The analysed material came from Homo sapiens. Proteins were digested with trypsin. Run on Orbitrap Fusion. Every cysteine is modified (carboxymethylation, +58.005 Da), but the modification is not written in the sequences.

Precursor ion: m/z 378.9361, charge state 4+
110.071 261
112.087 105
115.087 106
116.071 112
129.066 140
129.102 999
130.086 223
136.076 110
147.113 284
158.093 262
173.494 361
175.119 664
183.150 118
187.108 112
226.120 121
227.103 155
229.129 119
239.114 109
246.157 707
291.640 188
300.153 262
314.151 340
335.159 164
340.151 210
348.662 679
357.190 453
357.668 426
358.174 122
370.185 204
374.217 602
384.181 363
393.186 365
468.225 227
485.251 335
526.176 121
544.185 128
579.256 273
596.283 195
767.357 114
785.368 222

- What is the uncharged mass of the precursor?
  1511.715 Da, which is the difference m/z − 1.00728 multiplied by 4.

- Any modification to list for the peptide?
  None.

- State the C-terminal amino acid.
  R = arginine.

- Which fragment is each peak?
  110.071  imm. H
112.087  imm. R-NH3
158.093  y_1-NH3
175.119  y_1
227.103  PE internal
229.129  y_2-NH3
246.157  y_2
314.151  b_5 2+
348.662  b_6-H2O 2+
357.190  y_3-NH3
357.668  b_6 2+
374.217  y_3
384.181  b_7-H2O 2+
393.186  b_7 2+
485.251  y_4-NH3
767.357  b_7-H2O
785.368  b_7

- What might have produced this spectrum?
  KICSHSAPEQQAR - 0.99

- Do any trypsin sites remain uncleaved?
  The count is 1, after K1.

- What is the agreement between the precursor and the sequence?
  With a calculated m/z of 378.9360, the error comes to +0.1 ppm.

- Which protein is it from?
  Surfeit locus protein 6 (SURF6, O75683), residues 17 to 29.

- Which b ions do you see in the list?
  b5, b6 and b7.